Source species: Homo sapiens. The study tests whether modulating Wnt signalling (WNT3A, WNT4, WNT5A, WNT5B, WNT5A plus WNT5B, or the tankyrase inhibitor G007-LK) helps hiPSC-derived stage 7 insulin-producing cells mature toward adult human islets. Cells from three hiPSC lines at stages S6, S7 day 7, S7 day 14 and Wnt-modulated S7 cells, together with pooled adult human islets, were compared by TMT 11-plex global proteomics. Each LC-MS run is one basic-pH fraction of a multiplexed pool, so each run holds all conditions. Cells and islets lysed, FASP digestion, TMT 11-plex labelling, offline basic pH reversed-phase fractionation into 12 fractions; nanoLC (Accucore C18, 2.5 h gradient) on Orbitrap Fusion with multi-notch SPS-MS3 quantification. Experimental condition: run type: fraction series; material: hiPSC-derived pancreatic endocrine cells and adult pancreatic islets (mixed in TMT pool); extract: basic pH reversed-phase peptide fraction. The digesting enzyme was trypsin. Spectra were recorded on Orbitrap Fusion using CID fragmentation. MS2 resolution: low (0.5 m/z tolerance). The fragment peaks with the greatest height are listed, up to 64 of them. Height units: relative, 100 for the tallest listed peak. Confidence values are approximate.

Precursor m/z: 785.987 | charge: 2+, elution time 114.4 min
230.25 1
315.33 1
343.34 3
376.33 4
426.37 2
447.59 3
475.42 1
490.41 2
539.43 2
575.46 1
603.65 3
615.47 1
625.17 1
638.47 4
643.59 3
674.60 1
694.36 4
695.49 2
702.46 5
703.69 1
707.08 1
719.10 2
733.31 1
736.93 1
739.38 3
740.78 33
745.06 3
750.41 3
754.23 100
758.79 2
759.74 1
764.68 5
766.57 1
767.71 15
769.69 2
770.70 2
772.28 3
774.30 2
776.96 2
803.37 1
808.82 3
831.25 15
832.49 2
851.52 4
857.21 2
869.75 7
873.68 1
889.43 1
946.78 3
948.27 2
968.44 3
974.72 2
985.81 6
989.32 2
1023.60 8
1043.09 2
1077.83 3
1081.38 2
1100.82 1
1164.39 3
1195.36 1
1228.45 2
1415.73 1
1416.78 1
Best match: [TMT6plex]-IM[Oxidation]LVEPPVAK[TMT6plex]
Confidence: very high
Also possible: none
Modifications: a TMT 6/10/11-plex tag on the N-terminus, oxidation on M2 and a TMT 6/10/11-plex tag on K10 | Molecular formula: C67[13C]8H129N13[15N]2O18S | Calculated monoisotopic mass: 1569.9570 Da | Backbone bonds with an ion: 8 of 9 | From protein: Protein SON (SON, P18583) | Species: Homo sapiens | Precursor neutral mass: 1569.959 Da
Identified fragments:
740.78  y5+
831.25  b5+
869.75  y6+
702.46  b4+
851.52  y6-H2O+
376.33  y1+
603.65  b3+
447.59  y2+
643.59  y4+
343.34  b1+
490.41  b2+